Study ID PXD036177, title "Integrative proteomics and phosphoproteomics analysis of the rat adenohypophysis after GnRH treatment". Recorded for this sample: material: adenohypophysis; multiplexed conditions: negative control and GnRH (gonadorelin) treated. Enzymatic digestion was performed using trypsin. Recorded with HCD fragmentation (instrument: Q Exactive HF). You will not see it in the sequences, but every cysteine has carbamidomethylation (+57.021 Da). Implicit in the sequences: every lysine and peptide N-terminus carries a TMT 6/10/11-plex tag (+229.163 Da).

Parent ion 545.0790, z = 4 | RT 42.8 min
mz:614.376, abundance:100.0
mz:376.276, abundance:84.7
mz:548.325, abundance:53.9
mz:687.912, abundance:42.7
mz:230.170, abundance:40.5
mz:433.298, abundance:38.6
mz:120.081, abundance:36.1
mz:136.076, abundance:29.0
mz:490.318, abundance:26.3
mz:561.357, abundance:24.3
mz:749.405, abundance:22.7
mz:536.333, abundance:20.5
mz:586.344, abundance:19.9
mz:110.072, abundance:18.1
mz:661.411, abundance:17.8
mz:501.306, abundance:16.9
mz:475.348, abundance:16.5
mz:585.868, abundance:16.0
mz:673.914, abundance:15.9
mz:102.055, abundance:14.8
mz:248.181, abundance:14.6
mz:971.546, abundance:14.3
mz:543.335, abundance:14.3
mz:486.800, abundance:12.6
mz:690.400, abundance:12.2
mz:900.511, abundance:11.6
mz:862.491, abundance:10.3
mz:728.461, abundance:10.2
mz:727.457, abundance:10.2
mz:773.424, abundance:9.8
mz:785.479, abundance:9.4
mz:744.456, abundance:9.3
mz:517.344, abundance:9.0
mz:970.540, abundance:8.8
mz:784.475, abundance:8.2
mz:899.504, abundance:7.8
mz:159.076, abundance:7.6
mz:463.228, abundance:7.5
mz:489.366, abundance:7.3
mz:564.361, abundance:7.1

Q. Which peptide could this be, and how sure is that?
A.
#1 KQQEVVGFLEANK: 99%

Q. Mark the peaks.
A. 102.055 = immonium E | 120.081 = immonium F | 230.170 = cleaved tag | 376.276 = y1 | 486.800 = b4^2 | 490.318 = y2 | 536.333 = b5^2 | 561.357 = y3 | 585.868 = b6^2 | 614.376 = b7^2 | 687.912 = b8^2 | 690.400 = y4 | 744.456 = b9^2 | 785.479 = y5-H2O